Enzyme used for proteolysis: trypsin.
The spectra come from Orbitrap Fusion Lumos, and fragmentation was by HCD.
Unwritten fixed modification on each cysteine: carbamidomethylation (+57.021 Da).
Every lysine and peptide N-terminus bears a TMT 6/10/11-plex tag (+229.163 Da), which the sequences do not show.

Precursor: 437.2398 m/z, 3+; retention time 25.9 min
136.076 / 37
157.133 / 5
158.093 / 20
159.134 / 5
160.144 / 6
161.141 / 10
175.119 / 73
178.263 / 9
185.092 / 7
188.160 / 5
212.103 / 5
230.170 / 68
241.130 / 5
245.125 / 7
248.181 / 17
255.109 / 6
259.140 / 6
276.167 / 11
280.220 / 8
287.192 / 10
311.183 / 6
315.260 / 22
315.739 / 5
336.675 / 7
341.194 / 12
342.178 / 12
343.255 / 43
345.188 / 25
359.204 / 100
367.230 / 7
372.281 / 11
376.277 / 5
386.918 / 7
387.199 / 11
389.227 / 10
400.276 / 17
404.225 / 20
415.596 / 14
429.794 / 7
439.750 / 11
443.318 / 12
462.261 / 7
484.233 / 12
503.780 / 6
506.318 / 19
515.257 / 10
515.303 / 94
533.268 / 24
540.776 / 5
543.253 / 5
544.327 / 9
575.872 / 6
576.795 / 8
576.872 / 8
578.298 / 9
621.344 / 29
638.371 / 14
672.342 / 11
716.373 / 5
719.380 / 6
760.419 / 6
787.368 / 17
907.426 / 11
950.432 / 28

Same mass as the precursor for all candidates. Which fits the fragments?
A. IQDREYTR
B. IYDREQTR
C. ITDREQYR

B
A count of matched b and y ions gives 4 for A, 10 for B and 3 for C.

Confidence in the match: confident, 99%
Fragment ions: imm Y 136.076; y_1-NH3 158.093; y_1 175.119; whole tag 230.170; y_2-NH3 259.140; y_2 276.167; a_1 315.260; y_5-NH3++ 336.675; b_1 343.255; y_5++ 345.188; y_3-NH3 387.199; b_4++ 389.227; y_3 404.225; y_7++ 484.233; b_2 506.318; y_4-H2O 515.257; y_4 533.268; b_3 621.344; y_5-NH3 672.342; b_4-NH3 760.419; y_6-NH3 787.368; y_7-NH3 950.432